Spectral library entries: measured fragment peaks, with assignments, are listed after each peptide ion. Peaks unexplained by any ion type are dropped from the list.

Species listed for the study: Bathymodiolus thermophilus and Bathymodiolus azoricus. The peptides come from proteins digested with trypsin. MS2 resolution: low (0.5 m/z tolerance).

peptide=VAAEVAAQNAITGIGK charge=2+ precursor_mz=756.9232
300.3 5 y3-NH3
343.3 5 a4
371.4 11 b4
374.5 18 y4
442.3 11 a5
470.3 17 b5
475.4 48 y5
476.4 7 y5 M+1
513.3 10 a6
541.2 22 b6
584.4 4 a7
588.4 17 y6
589.5 3 y6 M+1
612.4 19 b7
659.4 15 y7
660.5 4 y7 M+1
672.1 6 y14++
740.5 23 b8
741.5 5 b8 M+1
748.1 31 parent-H2O++
773.5 34 y8
774.6 9 y8 M+1
837.6 4 b9-NH3
854.5 10 b9
884.6 7 y9-NH3
901.5 33 y9
902.6 10 y9 M+1
925.6 15 b10
926.4 4 b10 M+1
955.6 6 y10-NH3
972.6 39 y10
973.5 20 y10 M+1
1021.5 6 b11-NH3
1026.6 7 y11-NH3
1027.5 4 y11-NH3 M+1
1038.6 35 b11
1039.6 14 b11 M+1
1043.6 57 y11
1044.6 23 y11 M+1
1139.7 16 b12
1140.7 10 b12 M+1
1142.7 14 y12
1143.7 5 y12 M+1
1196.8 6 b13
1197.7 4 b13 M+1
1291.9 5 b14-H2O
1292.7 9 b14-NH3
1293.7 9 b14-NH3 M+1
1309.7 100 b14
1310.7 63 b14 M+1
Certainty: 0.99

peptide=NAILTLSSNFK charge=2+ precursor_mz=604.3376
299.3 49 b3
408.3 21 y3
412.4 17 b4
413.5 6 b4 M+1
495.3 33 y4
511.9 13 y9++
513.4 18 b5
547.5 4 y10++
582.2 35 y5
583.3 17 y5 M+1
595.2 50 parent-H2O++
608.4 5 b6-H2O
626.6 8 b6
695.4 25 y6
696.6 13 y6 M+1
713.5 17 b7
714.5 4 b7 M+1
779.5 8 y7-NH3
796.5 50 y7
797.5 24 y7 M+1
891.5 4 y8-H2O
892.6 4 y8-NH3
909.6 100 y8
910.5 45 y8 M+1
1022.6 22 y9
1023.6 13 y9 M+1
Certainty: 0.99